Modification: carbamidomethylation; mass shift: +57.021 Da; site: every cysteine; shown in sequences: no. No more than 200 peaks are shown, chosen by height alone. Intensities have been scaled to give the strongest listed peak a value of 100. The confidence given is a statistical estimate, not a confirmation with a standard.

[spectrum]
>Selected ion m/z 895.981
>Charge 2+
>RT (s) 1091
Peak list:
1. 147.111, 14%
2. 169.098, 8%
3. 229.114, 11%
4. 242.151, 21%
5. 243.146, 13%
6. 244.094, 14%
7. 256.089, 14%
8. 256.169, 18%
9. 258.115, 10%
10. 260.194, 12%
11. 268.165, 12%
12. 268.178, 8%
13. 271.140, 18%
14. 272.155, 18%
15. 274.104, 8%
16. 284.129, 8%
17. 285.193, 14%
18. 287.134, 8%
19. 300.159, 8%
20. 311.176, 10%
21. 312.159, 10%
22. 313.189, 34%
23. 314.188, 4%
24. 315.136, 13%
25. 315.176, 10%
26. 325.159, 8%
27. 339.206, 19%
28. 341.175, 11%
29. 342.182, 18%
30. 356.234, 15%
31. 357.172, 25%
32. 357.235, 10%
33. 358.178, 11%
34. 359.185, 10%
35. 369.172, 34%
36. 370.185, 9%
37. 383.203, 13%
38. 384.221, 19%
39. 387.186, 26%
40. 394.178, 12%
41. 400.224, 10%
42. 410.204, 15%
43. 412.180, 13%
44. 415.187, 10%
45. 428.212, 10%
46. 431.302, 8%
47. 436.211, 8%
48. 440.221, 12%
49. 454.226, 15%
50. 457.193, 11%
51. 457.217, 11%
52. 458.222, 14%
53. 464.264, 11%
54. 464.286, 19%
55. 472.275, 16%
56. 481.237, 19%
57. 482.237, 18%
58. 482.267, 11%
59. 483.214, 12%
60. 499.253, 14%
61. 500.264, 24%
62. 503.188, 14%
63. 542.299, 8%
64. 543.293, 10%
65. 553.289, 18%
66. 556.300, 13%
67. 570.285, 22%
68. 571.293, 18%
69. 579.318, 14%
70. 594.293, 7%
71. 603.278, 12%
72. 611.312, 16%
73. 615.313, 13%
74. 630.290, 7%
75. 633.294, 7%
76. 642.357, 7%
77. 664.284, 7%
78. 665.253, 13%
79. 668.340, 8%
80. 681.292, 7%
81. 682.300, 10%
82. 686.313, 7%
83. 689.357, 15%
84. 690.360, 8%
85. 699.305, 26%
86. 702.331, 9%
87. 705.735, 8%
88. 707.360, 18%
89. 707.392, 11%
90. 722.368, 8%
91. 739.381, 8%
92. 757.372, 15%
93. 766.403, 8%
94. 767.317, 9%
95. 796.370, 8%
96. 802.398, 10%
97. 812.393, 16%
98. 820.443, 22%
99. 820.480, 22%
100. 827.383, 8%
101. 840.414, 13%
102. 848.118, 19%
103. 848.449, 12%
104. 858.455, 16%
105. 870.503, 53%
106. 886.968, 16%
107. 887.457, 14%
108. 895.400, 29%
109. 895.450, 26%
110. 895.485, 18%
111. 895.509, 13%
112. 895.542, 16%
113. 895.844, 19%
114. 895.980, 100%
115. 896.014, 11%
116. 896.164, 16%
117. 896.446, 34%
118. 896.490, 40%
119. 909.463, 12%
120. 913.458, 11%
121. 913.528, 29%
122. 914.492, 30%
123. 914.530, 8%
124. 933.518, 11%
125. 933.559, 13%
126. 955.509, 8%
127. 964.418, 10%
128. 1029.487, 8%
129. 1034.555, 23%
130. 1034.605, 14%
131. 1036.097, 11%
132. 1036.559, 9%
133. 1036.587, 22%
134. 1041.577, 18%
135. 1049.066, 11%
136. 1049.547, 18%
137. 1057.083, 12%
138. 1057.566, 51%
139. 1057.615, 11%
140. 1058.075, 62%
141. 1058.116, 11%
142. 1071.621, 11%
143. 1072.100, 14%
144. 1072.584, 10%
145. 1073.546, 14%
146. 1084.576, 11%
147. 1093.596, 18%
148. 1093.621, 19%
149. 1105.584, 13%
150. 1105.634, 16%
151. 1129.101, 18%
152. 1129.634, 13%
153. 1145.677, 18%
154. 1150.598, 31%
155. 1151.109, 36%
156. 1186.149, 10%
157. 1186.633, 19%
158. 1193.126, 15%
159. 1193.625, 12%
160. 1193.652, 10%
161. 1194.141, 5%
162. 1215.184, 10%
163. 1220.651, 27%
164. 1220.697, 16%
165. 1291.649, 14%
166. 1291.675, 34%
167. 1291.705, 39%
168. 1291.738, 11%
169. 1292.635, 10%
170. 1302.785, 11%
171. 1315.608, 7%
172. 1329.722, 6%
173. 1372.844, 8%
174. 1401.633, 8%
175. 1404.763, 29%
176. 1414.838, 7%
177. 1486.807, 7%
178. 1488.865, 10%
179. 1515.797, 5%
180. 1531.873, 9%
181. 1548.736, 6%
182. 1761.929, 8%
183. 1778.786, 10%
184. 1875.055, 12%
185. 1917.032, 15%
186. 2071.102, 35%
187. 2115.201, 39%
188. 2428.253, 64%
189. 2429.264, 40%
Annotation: y1 (147.111), y2 (260.194), y4 (464.286), y5 (579.318), y6 (707.360), y7 (820.443), y8 (933.559), y9 (1034.605), y10 (1105.634), y11 (1220.651), y12 (1291.675), y13 (1404.763), b2 (229.114), b4 (387.186), b5 (500.264), b8 (757.372), b11 (1084.576), y6-H2O (689.357), b4-H2O (369.172), b5-H2O (482.267), b6-H2O (553.289), b9-H2O (840.414), a5 (472.275), p-H2O^2 (886.968), p-NH3^2 (887.457), p^2 (895.980), int DGT-H2O (256.089), int DGT (274.104), int LQD (357.172), int LQD 13C (358.178), y6-H2O 13C (690.360)
Best candidate: LDGTIADATLLQDGFLK (confidence 99%)
Modified residues: none
Theoretical neutral mass: 1789.9462 Da
Matched intensity: 21%
Bonds covered: 13 of 16
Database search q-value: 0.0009
Residues whose order the peaks leave open: L1-D2, G3-T4, G14-F15

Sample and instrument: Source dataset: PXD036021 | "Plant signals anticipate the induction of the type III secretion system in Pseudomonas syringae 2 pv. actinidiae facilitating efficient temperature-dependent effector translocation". Organism(s): Pseudomonas syringae. The protease used was trypsin. Mass spectrometer: TripleTOF 5600.